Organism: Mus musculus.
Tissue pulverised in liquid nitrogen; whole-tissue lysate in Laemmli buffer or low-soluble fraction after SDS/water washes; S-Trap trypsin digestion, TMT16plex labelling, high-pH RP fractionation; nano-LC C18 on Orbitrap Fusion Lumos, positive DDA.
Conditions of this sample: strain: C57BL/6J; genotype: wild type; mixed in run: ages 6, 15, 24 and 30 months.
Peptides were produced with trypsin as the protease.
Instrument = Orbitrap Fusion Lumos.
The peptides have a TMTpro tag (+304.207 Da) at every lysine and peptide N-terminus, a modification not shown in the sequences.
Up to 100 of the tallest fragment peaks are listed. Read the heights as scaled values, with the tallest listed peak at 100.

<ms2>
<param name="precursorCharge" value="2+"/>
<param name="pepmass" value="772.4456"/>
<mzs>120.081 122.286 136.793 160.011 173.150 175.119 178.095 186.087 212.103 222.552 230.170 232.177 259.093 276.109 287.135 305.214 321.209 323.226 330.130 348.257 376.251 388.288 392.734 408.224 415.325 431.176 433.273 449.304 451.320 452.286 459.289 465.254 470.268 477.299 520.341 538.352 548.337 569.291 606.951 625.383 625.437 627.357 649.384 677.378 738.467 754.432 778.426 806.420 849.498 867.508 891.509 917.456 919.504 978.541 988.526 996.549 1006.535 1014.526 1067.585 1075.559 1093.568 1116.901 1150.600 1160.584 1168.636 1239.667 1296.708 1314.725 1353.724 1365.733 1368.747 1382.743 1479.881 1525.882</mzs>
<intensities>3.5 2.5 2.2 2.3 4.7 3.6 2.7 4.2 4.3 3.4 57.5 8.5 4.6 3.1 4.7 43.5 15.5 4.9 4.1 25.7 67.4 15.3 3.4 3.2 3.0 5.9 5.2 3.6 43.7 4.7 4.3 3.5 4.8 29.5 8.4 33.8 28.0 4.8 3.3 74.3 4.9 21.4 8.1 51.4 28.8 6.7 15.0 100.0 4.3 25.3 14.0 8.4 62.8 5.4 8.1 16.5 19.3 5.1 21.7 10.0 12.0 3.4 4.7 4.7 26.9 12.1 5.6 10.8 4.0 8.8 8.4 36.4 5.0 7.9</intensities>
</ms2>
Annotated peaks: 451.320 [y1], 538.352 [y2], 625.383 [y3], 738.467 [y4], 867.508 [y5], 996.549 [y6], 1067.585 [y7], 1168.636 [y8], 376.251 [b1], 477.299 [b2], 548.337 [b3], 677.378 [b4], 806.420 [b5], 919.504 [b6], 1006.535 [b7], 1093.568 [b8], 849.498 [y5-H2O], 978.541 [y6-H2O], 459.289 [b2-H2O], 988.526 [b7-H2O], 1075.559 [b8-H2O], 348.257 [a1], 449.304 [a2], 520.341 [a3], 649.384 [a4], 778.426 [a5], 891.509 [a6], 259.093 [int(EE)], 330.130 [int(AEE)], 431.176 [int(TAEE)], 305.214 [intact tag]
Suggested sequence: ATAEEISSK
Match confidence: 99%
Modifications: only the fixed ones
Chemical formula: C54[13C]14H116N12[15N]4O23
Matched intensity: 71%
Bonds covered: 8 of 8
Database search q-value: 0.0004
Protein match: 2,4-dienoyl-CoA reductase [(3E)-enoyl-CoA-producing], mitochondrial (Decr1, Q9CQ62)
Residues: 98-106
Protein's organism: Mus musculus
Precursor neutral mass: 1542.877 Da
Order taken from the database: none